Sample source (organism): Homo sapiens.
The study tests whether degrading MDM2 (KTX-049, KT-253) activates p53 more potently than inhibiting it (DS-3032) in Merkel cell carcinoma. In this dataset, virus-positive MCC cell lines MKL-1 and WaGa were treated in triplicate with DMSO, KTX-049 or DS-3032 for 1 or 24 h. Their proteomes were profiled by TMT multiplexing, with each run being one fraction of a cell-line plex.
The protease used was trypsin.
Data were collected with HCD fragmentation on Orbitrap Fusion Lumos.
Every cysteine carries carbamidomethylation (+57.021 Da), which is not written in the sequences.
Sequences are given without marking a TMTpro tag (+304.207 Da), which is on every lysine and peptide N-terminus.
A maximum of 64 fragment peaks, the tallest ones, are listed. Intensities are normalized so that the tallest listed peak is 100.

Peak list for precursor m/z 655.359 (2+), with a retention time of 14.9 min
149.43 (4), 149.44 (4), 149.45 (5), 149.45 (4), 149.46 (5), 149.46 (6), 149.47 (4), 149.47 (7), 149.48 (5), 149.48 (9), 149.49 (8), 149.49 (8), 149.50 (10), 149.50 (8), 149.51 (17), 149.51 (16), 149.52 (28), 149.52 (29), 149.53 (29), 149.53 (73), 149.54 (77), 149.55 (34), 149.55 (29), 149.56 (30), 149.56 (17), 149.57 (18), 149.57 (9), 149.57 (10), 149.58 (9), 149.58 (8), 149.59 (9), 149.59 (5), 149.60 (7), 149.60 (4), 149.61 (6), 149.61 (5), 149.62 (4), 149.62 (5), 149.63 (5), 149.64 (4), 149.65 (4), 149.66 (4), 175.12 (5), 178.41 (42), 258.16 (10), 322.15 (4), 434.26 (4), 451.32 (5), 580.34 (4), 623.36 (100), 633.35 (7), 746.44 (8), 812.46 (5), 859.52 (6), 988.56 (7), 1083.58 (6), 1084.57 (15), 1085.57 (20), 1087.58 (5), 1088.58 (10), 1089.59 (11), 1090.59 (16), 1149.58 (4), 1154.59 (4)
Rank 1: EAQLLEM(+15.99)R (90%)
Elemental formula: C49[13C]7H97N13[15N]2O18S | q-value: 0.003 | Protein's organism: Homo sapiens
Fragment assignments: 175.12 y(1)+ | 258.16 y(2)-CH4SO+ | 322.15 y(2)+ | 434.26 b(1)+ | 623.36 precursor-CH4SO++ | 633.35 b(3)+ | 746.44 b(4)+ | 812.46 y(7)-CH4SO+ | 859.52 b(5)+ | 988.56 b(6)+